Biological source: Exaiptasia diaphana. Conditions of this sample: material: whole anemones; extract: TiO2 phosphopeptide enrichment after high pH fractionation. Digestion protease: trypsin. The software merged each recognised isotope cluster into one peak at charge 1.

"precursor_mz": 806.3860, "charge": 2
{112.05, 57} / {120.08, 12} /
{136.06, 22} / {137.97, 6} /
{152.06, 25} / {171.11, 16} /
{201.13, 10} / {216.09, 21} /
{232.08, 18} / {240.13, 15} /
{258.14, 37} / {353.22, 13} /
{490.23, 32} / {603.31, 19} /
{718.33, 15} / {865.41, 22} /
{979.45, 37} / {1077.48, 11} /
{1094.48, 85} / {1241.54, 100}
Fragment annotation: 490.23 (y4) | 603.31 (y5 +L) | 718.33 (y6 +D) | 865.41 (y7 +F) | 979.45 (y8 +N) | 1094.48 (y9 +D) | 1241.54 (y10 +F) | 171.11 (b2 +LG) | 258.14 (b3 +S) | 240.13 (b3-H2O) | 353.22 (b4-H2O) | 201.13 (internal-SL) | 120.08 (imm. F)
Matches:
- LGSLFDNFDLNNDK - 99%
Theoretical neutral mass: 1610.7577 Da | Mass error: -0.1 ppm | Share of listed intensity explained: 72% | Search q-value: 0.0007 | Protein match: EF-hand domain-containing protein (A0A913XE29) | Protein positions: 15-28 | Protein's organism: Exaiptasia diaphana | Neutral mass: 1610.757 Da | Residues the ladder does not order: L1-G2, N11-K14